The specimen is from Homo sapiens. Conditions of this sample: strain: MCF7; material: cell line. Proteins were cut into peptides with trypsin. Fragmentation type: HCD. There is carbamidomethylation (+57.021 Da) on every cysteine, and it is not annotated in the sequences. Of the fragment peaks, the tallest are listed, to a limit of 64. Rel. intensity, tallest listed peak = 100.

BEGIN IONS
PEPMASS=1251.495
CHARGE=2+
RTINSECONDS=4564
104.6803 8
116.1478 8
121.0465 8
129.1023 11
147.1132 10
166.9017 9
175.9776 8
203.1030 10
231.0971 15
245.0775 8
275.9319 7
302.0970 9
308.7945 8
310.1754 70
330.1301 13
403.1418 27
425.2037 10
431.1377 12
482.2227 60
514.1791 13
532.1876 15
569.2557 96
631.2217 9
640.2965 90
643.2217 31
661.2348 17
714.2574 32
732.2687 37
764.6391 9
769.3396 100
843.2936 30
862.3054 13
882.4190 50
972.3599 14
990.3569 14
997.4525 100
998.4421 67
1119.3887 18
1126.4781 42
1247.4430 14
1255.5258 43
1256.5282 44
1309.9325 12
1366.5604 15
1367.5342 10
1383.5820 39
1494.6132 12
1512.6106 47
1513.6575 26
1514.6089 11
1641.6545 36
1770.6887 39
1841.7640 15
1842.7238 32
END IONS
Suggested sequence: TEGDEEAEEEQEEN(+0.98)LEASGDYK
Reliability: 99%
Modifications: deamidation on N14 | Monoisotopic mass: 2500.9725 Da | Cleavages seen: 19 of 21 | Protein match: X-ray repair cross-complementing protein 6 (XRCC6, P12956) | Taxon: Homo sapiens | Precursor neutral mass: 2500.975 Da | Order taken from the database: T1-E2, G3-D4
Fragment assignments: 147.1132 y1 | 310.1754 y2 | 425.2037 y3 | 482.2227 y4 | 569.2557 y5 | 640.2965 y6 | 769.3396 y7 | 882.4190 y8 | 997.4525 y9 | 1126.4781 y10 | 1255.5258 y11 | 1383.5820 y12 | 1512.6106 y13 | 1641.6545 y14 | 1770.6887 y15 | 1841.7640 y16 | 231.0971 b2 | 403.1418 b4 | 532.1876 b5 | 661.2348 b6 | 732.2687 b7 | 990.3569 b9 | 1119.3887 b10 | 1247.4430 b11 | 129.1023 y1-H2O | 1366.5604 y12-NH3 | 1494.6132 y13-H2O | 514.1791 b5-H2O | 643.2217 b6-H2O | 714.2574 b7-H2O | 843.2936 b8-H2O | 972.3599 b9-H2O | 203.1030 a2 | 245.0775 int DE | 302.0970 int EGD | 330.1301 int EEA | 431.1377 int EGDE | 1256.5282 y11 M+1